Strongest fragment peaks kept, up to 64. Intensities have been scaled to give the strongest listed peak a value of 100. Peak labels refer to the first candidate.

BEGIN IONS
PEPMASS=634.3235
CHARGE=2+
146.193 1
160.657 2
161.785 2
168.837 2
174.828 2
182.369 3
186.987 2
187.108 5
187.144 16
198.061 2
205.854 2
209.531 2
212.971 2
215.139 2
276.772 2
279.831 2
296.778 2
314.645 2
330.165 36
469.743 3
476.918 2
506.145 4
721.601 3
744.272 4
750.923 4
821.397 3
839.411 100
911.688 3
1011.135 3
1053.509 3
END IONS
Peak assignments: 187.144 -> a2 | 215.139 -> b2 | 330.165 -> b3 | 469.743 -> y8 2+ | 821.397 -> y7-H2O | 839.411 -> y7 | 1053.509 -> y9
Best hit: TLDVPSSQQHR
How sure: 0.90
Mods: none | Monoisotopic mass: 1266.6317 Da | Error: +0.6 ppm | Matched intensity: 74% | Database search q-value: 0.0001 | Species: Mus musculus | Measured neutral mass: 1266.632 Da | Stretches of unproven order: T1-L2, P5-R11

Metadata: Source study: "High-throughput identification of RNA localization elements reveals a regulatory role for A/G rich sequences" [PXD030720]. Sample from Mus musculus. Experimental condition: material: RNA pull-down eluate from differentiated neuronal cell lysate; extract: desthiobiotinylated RNA affinity purification. The proteins had been digested by trypsin. The instrument used was Q Exactive HF. Fragments with a clear isotope pattern were recalculated as singly charged ions.